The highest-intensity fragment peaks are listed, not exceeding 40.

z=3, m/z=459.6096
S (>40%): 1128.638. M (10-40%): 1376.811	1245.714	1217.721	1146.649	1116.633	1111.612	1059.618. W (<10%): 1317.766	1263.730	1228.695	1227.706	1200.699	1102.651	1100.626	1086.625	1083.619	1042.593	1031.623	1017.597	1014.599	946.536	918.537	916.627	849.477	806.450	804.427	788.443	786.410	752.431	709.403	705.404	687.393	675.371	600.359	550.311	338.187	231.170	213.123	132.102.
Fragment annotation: 132.102 y1 +L, 231.170 y2 +V, 752.431 b6, 849.477 b7 +P, 946.536 b8 +P, 1059.618 b9 +L, 1146.649 b10 +S, 1245.714 b11 +V, 1042.593 b9-NH3, 1128.638 b10-H2O, 1227.706 b11-H2O, 1228.695 b11-NH3, 918.537 a8, 1031.623 a9, 1217.721 a11, 1376.811 precursor
Top hit: RPRRGEPPLSVL [99%]
Formula: C60H105N21O16
Error: +1.6 ppm
Bonds covered: 6 of 11

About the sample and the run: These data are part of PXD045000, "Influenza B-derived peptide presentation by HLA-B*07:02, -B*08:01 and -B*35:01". The sample derives from Homo sapiens. The study identifies influenza B virus peptides presented by HLA-B*07:02, -B*08:01 and -B*35:01, using C1R B-lymphoblastoid cells transfected with each allele, infected with influenza B or left uninfected, and profiling HLA class I immunopeptidomes. This deposit holds the uninfected C1R.B*07:02 and C1R.B*35:01 samples, each split into 9 peptide fraction pools. Recorded for this sample: strain: C1R.B*07:02; material: B-lymphoblastoid cells; genotype: transfected with HLA-B*07:02; treatment: uninfected; extract: HLA class I peptides immunopurified with W6/32 antibody; fraction: pool 9. These peptides were analyzed without prior protease digestion. Analysis was carried out on Q Exactive.